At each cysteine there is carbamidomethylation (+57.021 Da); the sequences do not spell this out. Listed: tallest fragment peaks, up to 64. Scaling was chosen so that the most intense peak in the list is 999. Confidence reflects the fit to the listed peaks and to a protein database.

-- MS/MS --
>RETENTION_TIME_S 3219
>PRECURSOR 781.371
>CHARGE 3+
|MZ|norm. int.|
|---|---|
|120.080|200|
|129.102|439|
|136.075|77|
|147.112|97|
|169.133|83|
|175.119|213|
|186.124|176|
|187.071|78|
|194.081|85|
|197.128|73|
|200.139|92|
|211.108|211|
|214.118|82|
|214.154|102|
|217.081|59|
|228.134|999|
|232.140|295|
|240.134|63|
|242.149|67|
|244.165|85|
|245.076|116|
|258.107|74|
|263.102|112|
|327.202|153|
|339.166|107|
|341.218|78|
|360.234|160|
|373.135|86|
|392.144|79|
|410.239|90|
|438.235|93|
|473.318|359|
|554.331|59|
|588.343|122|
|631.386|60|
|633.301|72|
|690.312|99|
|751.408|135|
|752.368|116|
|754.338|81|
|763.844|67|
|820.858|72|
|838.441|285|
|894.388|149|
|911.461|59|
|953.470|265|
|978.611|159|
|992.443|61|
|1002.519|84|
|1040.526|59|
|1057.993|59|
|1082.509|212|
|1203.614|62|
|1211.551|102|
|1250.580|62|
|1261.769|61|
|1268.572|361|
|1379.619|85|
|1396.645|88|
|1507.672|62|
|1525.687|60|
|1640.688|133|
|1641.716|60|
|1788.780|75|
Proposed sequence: VQLNVFDEQGEEDSYDLKGR at M+1
Probability: 90%
PTMs: none
Formula: C100H153N27O38
Intensity explained: 72%
Bond coverage: 16 of 19
Protein: Protein diaphanous homolog 1 (DIAPH1, O60610)
Position in protein: 360-379
Species: Homo sapiens
Neutral mass: 2341.091 Da (M+1 peak)
Annotated peaks:
120.080: imm F
136.075: imm Y
175.119: y1
186.124: int. KG
187.071: int. GE
200.139: a2
211.108: b2-NH3
214.118: int. NV
214.154: int. QL-CO
217.081: int. DE-CO
228.134: b2
232.140: y2
242.149: int. QL
245.076: int. DE
258.107: int. EQ
263.102: int. FD
327.202: int. LNV
341.218: b3
360.234: y3
373.135: int. DEQ
392.144: int. FDE
438.235: b4-NH3
473.318: y4
554.331: b5
588.343: y5
690.312: y12-NH3++
751.408: y6
754.338: y13-H2O++
820.858: y14++
838.441: y7
894.388: y15++
953.470: y8
1082.509: y9
1211.551: y10
1268.572: y11
1507.672: y13-H2O
1525.687: y13
1640.688: y14

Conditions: Sample source (organism): Homo sapiens. Sample details: clinical group: histologically normal; time: fetal; material: ovary; extract: basic reversed-phase peptide fractionation; method: basic reversed-phase fractionation, LTQ Orbitrap Elite; fraction: 06. Digestion of the proteins employed trypsin. Fragmentation = HCD.